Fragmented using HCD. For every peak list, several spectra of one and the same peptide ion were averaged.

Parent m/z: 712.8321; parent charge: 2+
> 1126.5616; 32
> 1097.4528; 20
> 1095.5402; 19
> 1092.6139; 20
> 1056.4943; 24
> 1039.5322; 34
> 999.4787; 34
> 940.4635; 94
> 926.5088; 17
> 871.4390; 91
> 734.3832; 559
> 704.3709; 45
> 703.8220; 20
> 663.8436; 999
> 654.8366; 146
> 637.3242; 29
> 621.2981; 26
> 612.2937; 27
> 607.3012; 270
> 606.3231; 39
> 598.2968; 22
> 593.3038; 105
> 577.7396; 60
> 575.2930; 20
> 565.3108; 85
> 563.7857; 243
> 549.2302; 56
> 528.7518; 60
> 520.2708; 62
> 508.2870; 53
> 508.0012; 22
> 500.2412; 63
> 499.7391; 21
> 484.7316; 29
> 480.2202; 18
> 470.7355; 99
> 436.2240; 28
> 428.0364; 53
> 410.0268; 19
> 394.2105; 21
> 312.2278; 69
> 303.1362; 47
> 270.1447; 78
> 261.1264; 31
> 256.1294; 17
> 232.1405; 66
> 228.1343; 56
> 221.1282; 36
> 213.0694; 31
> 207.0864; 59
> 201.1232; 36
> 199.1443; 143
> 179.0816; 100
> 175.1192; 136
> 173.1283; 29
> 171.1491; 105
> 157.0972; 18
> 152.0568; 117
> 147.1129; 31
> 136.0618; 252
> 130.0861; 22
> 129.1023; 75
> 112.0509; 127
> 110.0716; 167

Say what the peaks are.
y1 +R (175.1192), y2 +G (232.1405), y4 +YI (508.2870), y5 +E (637.3242), y6 +P (734.3832), y7 +H (871.4390), y7^2 (436.2240), b2 +LS (201.1232), y8-H3PO4 (940.4635), y8-H3PO4^2 (470.7355), y9-H3PO4 (1039.5322), y9-H3PO4^2 (520.2708), y10-H3PO4 (1126.5616), y10-H3PO4^2 (563.7857), y11-H3PO4^2 (607.3012), b3-H2O (270.1447), b6-H3PO4 (593.3038), b10-H3PO4 (1095.5402), a2 (173.1283), prec-H3PO4^2 (663.8436), prec-H2O^2 (703.8220), imm. H (110.0716)

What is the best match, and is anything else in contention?
LSSVS(ph)HPEYIGR - 99%

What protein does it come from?
Uncharacterized protein YbiB (ybiB, P30177), residues 199 to 210.

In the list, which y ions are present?
y1, y2, y4, y5, y6 and y7.

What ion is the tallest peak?
Identity of m/z 663.8436: prec-H3PO4^2 - the whole peptide after loss of phosphoric acid.